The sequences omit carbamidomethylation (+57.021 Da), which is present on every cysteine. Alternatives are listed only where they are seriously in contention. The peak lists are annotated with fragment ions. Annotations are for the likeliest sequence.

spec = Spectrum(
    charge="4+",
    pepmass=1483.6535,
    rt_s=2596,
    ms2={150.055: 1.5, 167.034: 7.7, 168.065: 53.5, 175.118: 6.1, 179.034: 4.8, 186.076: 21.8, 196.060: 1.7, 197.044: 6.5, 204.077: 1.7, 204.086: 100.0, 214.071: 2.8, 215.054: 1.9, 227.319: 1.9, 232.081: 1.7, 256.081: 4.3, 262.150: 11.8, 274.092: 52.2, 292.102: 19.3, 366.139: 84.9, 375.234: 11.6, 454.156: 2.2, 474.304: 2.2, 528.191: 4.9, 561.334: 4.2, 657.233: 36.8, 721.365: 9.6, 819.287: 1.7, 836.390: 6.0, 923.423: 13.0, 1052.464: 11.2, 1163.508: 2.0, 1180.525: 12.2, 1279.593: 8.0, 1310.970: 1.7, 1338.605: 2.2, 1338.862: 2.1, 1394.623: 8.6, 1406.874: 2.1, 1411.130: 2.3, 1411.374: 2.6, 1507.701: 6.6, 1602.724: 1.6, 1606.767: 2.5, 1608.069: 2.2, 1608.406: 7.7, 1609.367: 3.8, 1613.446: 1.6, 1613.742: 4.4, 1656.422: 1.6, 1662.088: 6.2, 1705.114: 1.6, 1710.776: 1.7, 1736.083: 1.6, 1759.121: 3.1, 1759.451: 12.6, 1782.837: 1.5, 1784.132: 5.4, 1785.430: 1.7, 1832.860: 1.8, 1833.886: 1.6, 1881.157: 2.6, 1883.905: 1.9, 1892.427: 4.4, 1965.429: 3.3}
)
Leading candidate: unknown
Observed mass: 5930.585 Da

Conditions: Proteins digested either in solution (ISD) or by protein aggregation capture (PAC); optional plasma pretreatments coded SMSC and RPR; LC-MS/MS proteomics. Sample conditions: material: plasma. Proteolysis was carried out with trypsin. Method used for fragmentation: HCD.